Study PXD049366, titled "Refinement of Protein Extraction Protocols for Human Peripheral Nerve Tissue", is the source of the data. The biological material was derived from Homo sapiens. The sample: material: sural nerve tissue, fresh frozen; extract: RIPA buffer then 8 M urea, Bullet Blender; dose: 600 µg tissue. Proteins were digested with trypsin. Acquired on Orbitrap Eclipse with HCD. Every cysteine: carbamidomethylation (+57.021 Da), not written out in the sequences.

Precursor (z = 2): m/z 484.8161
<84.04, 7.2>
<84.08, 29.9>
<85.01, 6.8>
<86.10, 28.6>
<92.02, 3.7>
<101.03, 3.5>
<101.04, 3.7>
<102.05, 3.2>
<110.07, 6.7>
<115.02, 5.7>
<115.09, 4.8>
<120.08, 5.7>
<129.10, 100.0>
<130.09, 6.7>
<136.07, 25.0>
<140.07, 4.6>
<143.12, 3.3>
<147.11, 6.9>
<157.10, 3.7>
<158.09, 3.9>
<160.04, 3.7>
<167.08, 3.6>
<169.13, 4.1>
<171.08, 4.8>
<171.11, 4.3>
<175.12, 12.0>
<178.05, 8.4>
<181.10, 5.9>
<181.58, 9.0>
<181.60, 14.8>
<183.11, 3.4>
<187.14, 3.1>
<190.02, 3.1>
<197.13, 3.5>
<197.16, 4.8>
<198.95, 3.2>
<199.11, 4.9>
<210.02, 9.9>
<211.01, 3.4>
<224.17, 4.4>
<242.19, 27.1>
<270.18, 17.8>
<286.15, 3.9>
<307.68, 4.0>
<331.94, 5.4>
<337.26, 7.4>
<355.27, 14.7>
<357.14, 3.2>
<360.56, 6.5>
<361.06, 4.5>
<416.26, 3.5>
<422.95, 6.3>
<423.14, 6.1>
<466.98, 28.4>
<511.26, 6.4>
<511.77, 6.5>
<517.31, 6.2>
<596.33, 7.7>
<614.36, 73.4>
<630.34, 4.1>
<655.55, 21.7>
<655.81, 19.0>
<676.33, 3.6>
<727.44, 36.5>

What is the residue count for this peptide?
9 residues.

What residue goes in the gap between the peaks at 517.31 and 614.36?
gap=97.05; residue=proline (P); residue mass=97.05

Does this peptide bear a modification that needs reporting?
No modification to report.

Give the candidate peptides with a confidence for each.
LKLPTLGAR 0.98

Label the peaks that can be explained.
y6 614.36; y7 727.44; imm. K-NH3 84.08; imm. L/I 86.10; b2 242.19; b3 355.27; y1 175.12; b3-H2O 337.26; y5 517.31; b2-H2O 224.17; y6²⁺ 307.68; y1-NH3 158.09; y3-NH3 286.15; y4 416.26

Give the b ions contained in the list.
b2 and b3.

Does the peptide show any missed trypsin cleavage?
1, located after K2.

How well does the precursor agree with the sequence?
The calculated value is m/z 484.8162, and the resulting error is -0.2 ppm.

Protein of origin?
Periaxin (PRX, Q9BXM0), residues 1245 to 1253.